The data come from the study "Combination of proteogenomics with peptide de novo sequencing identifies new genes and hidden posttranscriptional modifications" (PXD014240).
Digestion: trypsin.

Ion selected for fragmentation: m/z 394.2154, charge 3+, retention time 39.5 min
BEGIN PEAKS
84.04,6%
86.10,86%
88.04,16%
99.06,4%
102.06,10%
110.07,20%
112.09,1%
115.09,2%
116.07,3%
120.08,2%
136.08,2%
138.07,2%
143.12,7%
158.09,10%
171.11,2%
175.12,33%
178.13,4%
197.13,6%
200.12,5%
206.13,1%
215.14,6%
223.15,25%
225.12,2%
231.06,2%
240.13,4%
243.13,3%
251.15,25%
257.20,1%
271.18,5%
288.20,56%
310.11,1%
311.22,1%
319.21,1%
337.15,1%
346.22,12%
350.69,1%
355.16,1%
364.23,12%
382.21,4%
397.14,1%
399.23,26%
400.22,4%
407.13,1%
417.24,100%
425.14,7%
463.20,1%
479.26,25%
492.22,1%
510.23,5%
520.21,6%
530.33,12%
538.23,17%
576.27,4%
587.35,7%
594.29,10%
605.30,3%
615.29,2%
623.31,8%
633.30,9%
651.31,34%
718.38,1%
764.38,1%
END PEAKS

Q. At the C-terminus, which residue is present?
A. R, that is, arginine.

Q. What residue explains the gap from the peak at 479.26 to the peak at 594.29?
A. The distance between the peaks is 115.03, which fits the residue mass of aspartate (D), 115.03.

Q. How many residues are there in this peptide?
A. 10 residues.

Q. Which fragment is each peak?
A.
y1 +R: 175.12
y2 +L: 288.20
y3 +E: 417.24
y4 +L: 530.33
y5 +G: 587.35
b2 +HI: 251.15
b3 +I: 364.23
b4 +D: 479.26
b4 2+: 240.13
b5 +D: 594.29
b6 +G: 651.31
y1-NH3: 158.09
y2-NH3: 271.18
y3-H2O: 399.23
y3-NH3: 400.22
y3-H2O 2+: 200.12
b3-H2O: 346.22
b5-H2O: 576.27
b6-H2O: 633.30
a2: 223.15
a6: 623.31
GL-CO internal: 143.12
GL internal: 171.11
LE-CO internal: 215.14
LE-H2O internal: 225.12
DD internal: 231.06
LE internal: 243.13
immonium E-H2O: 84.04
immonium L/I: 86.10
immonium D: 88.04
immonium E: 102.06
immonium H: 110.07
immonium R-NH3: 112.09

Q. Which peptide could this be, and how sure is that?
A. HIIDDGLELR (prob. 99%)

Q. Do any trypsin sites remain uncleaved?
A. Zero.

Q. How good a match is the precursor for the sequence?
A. From the calculated m/z, 394.2155, an error of -0.4 ppm follows.